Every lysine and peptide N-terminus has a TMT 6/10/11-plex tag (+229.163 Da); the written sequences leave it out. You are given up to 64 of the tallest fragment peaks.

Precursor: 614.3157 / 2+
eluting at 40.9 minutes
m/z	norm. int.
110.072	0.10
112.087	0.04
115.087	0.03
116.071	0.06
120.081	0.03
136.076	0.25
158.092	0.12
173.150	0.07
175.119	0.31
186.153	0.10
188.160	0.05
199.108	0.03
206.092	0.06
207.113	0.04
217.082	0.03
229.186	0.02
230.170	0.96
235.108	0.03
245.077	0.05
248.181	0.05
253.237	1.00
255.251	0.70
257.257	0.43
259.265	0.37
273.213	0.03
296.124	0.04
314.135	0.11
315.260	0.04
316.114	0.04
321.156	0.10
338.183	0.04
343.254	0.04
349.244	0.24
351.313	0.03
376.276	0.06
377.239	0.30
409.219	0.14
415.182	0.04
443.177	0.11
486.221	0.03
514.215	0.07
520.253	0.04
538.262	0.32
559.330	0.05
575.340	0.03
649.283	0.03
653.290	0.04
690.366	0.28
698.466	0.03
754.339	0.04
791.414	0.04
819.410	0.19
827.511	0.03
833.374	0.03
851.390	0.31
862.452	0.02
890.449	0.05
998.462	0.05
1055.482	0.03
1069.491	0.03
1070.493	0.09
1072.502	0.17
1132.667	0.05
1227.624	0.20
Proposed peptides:
1. FPTDEAYR (confidence 0.99)
PTMs: only the fixed ones; Monoisotopic mass: 1226.6134 Da; Error: +2.8 ppm; Matched intensity: 53%; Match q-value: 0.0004; Protein match: Protein cypro4 (KIW84_073193, A0A9D4VMZ6); Residues: 163-170; Species: Pisum sativum; Observed mass: 1226.617 Da
Fragment annotation:
175.12: y1
338.18: y2
409.22: y3
538.26: y4
653.29: y5
754.34: y6
851.39: y7
377.24: b1
575.34: b3
690.37: b4
819.41: b5
890.45: b6
158.09: y1-NH3
321.16: y2-NH3
520.25: y4-H2O
833.37: y7-H2O
349.24: a1
791.41: a5
862.45: a6
1227.62: parent
296.12: internal PTD-H2O
314.14: internal PTD
316.11: internal DEA
443.18: internal PTDE
514.22: internal PTDEA
112.09: immonium R-NH3
120.08: immonium F
136.08: immonium Y
230.17: whole tag

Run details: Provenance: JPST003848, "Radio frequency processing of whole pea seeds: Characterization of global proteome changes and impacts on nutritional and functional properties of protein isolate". Material from Lathyrus oleraceus subsp. oleraceus was analysed. The sample: material: seed protein isolate. Proteolysis was carried out with trypsin. Spectra were acquired on Q Exactive.